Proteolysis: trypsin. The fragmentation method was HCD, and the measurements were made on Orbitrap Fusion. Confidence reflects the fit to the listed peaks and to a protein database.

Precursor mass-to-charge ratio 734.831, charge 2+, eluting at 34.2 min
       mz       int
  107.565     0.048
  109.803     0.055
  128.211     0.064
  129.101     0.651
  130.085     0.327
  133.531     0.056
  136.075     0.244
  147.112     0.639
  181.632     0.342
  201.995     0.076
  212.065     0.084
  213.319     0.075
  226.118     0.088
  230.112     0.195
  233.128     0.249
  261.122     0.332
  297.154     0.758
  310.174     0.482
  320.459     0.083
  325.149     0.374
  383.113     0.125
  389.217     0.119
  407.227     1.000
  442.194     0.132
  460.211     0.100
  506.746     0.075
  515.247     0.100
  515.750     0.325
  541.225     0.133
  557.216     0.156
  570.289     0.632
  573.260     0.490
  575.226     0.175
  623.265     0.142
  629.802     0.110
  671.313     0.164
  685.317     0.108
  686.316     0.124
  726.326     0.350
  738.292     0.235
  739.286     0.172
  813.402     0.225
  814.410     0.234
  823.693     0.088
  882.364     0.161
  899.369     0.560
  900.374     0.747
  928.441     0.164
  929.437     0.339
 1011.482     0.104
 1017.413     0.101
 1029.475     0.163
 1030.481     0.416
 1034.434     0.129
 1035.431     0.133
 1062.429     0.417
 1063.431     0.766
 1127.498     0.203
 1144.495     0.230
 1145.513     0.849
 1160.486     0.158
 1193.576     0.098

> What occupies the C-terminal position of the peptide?
Lysine, i.e. K.

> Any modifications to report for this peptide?
Yes. Present: ammonia loss on N1.

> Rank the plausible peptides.
N(-nh3)GGIDTDKDYPYK
Est. probability: 90%

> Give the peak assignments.
y1-H2O 129.101 | y1-NH3 130.085 | immonium Y 136.075 | y1 147.112 | b3 212.065 | internal-YP-CO 233.128 | internal-YP 261.122 | a4 297.154 | y2 310.174 | b4 325.149 | y3-H2O 389.217 | y3 407.227 | y8++ 515.247 | b6 541.225 | y4 570.289 | y5 685.317 | y12++ 686.316 | precursor-NH3++ 726.326 | y6 813.402 | y6 13C 814.410 | b9 899.369 | y7 928.441 | y8-H2O 1011.482 | y8 1029.475 | a10 1034.434 | a10 13C 1035.431 | b10 1062.429 | y9-NH3 1127.498 | y9 1144.495